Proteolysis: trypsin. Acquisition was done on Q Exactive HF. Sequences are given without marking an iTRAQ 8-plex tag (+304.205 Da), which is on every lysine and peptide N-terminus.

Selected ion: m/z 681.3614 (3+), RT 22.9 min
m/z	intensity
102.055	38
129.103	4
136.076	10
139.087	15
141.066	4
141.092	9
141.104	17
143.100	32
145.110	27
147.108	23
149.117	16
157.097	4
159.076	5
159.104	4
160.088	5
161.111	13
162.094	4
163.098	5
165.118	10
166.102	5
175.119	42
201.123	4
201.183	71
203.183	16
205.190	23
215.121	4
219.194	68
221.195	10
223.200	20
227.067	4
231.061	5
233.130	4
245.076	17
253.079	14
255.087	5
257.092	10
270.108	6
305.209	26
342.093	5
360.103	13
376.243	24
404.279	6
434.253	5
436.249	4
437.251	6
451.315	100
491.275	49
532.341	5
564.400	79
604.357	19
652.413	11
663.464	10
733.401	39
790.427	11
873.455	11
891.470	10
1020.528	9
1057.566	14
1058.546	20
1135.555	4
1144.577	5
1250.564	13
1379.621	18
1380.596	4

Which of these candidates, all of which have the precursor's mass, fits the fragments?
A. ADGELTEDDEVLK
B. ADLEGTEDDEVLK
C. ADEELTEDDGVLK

B; ADLEGTEDDEVLK. Count of matched b and y ions: 11 for A, 13 for B and 6 for C.

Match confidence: confident
Peaks accounted for:
451.315: y1
564.400: y2
491.275: b2
733.401: b4
102.055: imm(E)
305.209: intact tag
376.243: b1
604.357: b3
1379.621: b10
360.103: internal EDD
1250.564: b9
790.427: b5
873.455: b6-H2O
663.464: y3
891.470: b6
1020.528: b7
342.093: internal EDD-H2O
1135.555: b8